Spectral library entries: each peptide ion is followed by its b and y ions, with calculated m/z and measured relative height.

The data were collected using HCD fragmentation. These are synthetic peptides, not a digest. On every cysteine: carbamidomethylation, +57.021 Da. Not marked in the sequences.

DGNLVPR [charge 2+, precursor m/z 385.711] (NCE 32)
173.056|0.15 "b(2)"
175.119|0.28 "y(1)"
272.172|1.00 "y(2)"
287.099|0.23 "b(3)"
371.240|0.46 "y(3)"
400.183|0.03 "b(4)"
484.324|0.41 "y(4)"
598.367|0.13 "y(5)"
655.389|0.02 "y(6)"

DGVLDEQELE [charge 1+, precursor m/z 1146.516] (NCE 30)
148.060|0.10 "y(1)"
261.145|0.15 "y(2)"
272.124|1.00 "b(3)"
385.208|0.26 "b(4)"
500.235|0.54 "b(5)"
518.246|0.11 "y(4)"
629.278|0.28 "b(6)"
757.336|0.18 "b(7)"
886.379|0.42 "b(8)"
999.463|0.09 "b(9)"

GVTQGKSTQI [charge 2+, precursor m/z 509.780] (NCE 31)
132.102|0.30 "y(1)"
157.097|0.37 "b(2)"
258.145|0.18 "b(3)"
260.160|0.06 "y(2)"
380.203|0.03 "b(8)^2"
431.735|0.11 "y(8)^2"
448.240|0.04 "y(4)"
576.335|0.07 "y(5)"
633.357|1.00 "y(6)"
658.352|0.05 "b(7)"
759.400|0.07 "b(8)"
761.415|0.12 "y(7)"
862.463|0.33 "y(8)"
887.458|0.11 "b(9)"

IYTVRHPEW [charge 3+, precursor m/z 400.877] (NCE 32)
205.097|0.86 "y(1)"
277.155|0.16 "b(2)"
334.140|0.19 "y(2)"
378.202|0.16 "b(3)"
385.719|0.07 "b(6)^2"
412.214|0.11 "y(6)^2"
431.193|1.00 "y(3)"
434.245|0.10 "b(7)^2"
462.738|0.34 "y(7)^2"
477.271|0.46 "b(4)"
544.270|0.47 "y(8)^2"
633.372|0.31 "b(5)"
724.353|0.54 "y(5)"
770.431|0.25 "b(6)"
823.421|0.78 "y(6)"
924.469|0.80 "y(7)"

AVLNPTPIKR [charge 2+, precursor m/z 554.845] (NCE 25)
171.113|0.32 "b(2)"
175.119|0.06 "y(1)"
284.197|0.21 "b(3)"
303.214|0.01 "y(2)"
356.229|0.15 "y(6)^2"
398.240|0.19 "b(4)"
413.251|0.40 "y(7)^2"
469.793|0.85 "y(8)^2"
495.293|0.01 "b(5)"
513.351|0.09 "y(4)"
519.327|0.08 "y(9)^2"
596.340|0.02 "b(6)"
614.398|0.04 "y(5)"
711.451|1.00 "y(6)"
825.494|0.32 "y(7)"
938.578|0.19 "y(8)"

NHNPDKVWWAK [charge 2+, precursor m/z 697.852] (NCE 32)
147.113|0.11 "y(1)"
218.150|0.18 "y(2)"
252.109|1.00 "b(2)"
366.152|0.24 "b(3)"
404.229|0.15 "y(3)"
496.241|0.01 "b(8)^2"
515.279|0.02 "y(8)^2"
572.301|0.03 "y(9)^2"
578.232|0.02 "b(5)"
589.281|0.01 "b(9)^2"
590.309|0.20 "y(4)"
624.799|0.01 "b(10)^2"
640.830|0.07 "y(10)^2"
706.327|0.02 "b(6)"
805.395|0.02 "b(7)"
817.472|0.07 "y(6)"
932.499|0.02 "y(7)"
991.474|0.03 "b(8)"
1029.552|0.40 "y(8)"
1143.595|0.17 "y(9)"
1177.554|0.02 "b(9)"
1248.591|0.01 "b(10)"

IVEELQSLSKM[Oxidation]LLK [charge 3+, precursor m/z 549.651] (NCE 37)
147.113|0.93 "y(1)"
187.144|0.03 "y(3)^2"
213.160|1.00 "b(2)"
260.197|0.54 "y(2)"
342.202|0.11 "b(3)"
373.281|0.20 "y(3)"
424.767|0.04 "y(7)^2"
468.283|0.14 "y(8)^2"
471.245|0.17 "b(4)"
520.316|0.32 "y(4)"
532.313|0.17 "y(9)^2"
584.329|0.03 "b(5)"
588.855|0.36 "y(10)^2"
648.411|0.19 "y(5)"
717.897|0.35 "y(12)^2"
735.443|0.73 "y(6)"
767.431|0.33 "y(13)^2"
799.420|0.03 "b(7)"
848.527|0.33 "y(7)"
935.559|0.94 "y(8)"
1063.618|0.31 "y(9)"
1176.702|0.14 "y(10)"
1305.745|0.04 "y(11)"